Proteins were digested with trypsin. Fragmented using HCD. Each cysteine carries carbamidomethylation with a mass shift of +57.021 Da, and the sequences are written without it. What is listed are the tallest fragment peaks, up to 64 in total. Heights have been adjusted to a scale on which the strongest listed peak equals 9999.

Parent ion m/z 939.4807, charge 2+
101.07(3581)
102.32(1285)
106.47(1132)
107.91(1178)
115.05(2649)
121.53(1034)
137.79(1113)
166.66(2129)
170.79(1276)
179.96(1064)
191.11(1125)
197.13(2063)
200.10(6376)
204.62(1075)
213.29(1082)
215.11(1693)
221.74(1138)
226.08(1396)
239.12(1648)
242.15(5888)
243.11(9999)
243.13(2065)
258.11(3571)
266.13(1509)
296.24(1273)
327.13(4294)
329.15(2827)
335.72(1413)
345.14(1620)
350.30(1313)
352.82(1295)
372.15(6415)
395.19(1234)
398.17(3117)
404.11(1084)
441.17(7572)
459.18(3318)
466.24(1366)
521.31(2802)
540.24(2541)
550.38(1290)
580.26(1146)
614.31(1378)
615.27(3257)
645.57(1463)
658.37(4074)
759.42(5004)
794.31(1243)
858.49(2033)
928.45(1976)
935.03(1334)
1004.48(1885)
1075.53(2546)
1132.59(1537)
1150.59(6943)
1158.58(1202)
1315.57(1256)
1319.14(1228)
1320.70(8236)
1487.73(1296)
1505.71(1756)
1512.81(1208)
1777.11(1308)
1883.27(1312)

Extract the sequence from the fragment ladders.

Given a precursor m/z of 939.4807 and a charge of 2+, the neutral mass equals 1876.947 Da.

y ions, from the C-terminus, starting at water plus a proton (19.018):
y? 521.31: +502.29 = a gap of unknown composition
y? 658.37: +137.06 = H
y? 759.42: +101.05 = T
y? 858.49: +99.07 = V
y? 1150.59: +292.10 = perhaps E + Y (order unknown)
y? 1320.70: +170.11 = perhaps A + V, or G + L/I (order unknown)
Beyond the last y ion, up to the whole peptide (MH+): 557.25 = a gap of unknown composition

From a start of one proton (1.007), the b ions read from the N-terminal end:
b? 115.05: +114.04 = perhaps N, or G + G
b? 243.11: +128.06 = Q
b? 372.15: +129.04 = E
b? 459.18: +87.03 = S
b? 615.27: +156.09 = perhaps R, or G + V (order unknown)

Between the cleavages of b 459.18 and y 1320.70, by the precursor mass: 99.08 = V
Between the cleavages of b 615.27 and y 1320.70, by the precursor mass: 57.01 = G
Between the cleavages of b 615.27 and y 1150.59, by the precursor mass: 113.10 = L/I

Result: [gap 114.04]QESVGL[gap 292.10]VTH[gap 502.29], incomplete where a mass is shown. Read L as L or I.

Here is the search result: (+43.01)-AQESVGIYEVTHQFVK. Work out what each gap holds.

Gap 114.04 -> (+43.01)-A (114.043)
Gap 292.10 -> YE (292.106)
Gap 502.29 -> QFVK (502.290)
Total: 1876.932 Da calculated, 1876.947 Da from the precursor.

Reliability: very high
Peak assignments:
243.11,b2
1320.70,y11
441.17,b4-18
1150.59,y9
372.15,b3
759.42,y6
327.13,internal QES-18
658.37,y5
101.07,imm. Q
258.11,internal QE
459.18,b4
615.27,b6
521.31,y4
115.05,b1
540.24,b5-18
858.49,y7
215.11,a2
239.12,internal TH
345.14,internal QES
1132.59,y9-18
266.13,internal HQ
226.08,b2-17
466.24,internal VTHQ